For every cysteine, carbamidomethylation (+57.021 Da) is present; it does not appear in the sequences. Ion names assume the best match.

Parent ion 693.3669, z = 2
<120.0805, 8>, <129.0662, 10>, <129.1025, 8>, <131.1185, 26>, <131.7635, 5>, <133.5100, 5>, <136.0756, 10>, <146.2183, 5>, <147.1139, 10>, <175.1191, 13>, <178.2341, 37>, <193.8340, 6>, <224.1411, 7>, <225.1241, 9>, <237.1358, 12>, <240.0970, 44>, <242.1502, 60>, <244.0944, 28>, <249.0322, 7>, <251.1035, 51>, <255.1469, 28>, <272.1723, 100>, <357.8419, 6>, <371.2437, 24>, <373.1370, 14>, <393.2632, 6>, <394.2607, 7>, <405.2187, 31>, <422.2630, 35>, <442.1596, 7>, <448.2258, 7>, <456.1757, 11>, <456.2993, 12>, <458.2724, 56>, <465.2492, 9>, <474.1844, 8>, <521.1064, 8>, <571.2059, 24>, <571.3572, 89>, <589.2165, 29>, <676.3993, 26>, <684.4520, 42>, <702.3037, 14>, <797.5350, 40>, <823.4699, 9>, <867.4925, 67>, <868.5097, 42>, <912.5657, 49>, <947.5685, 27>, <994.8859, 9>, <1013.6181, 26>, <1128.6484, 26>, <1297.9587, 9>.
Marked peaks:
175.1191	y1
272.1723	y2
371.2437	y3
458.2724	y4
571.3572	y5
684.4520	y6
797.5350	y7
912.5657	y8
1013.6181	y9
1128.6484	y10
373.1370	b3
474.1844	b4
589.2165	b5
702.3037	b6
255.1469	y2-NH3
240.0970	b2-H2O
456.1757	b4-H2O
571.2059	b5-H2O
244.0944	int(QD)
First choice: [+42.0106]-SQDTDLIISVPR
Probability correct: 99%
Modifications: acetylation on the N-terminus
Molecular formula: C59H100N16O22
Error: -0.4 ppm
Bond coverage: 10 of 11
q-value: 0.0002
Protein match: LOW QUALITY PROTEIN: probable ribonuclease ZC3H12D (LOC113507682, A0A7E5WZS1)
Position in protein: 2-13
Residues the ladder does not order: S1-Q2

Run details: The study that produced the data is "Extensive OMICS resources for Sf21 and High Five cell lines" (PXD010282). Species in the dataset: Spodoptera frugiperda and Trichoplusia ni. Conditions of this sample: strain: High Five; material: cells; extract: tryptic peptides, high pH reversed-phase prefractionated; method: MaxQuant Andromeda peak list, HCD FTMS. Peptides were produced with trypsin as the protease. The software merged each recognised isotope cluster into one peak at charge 1.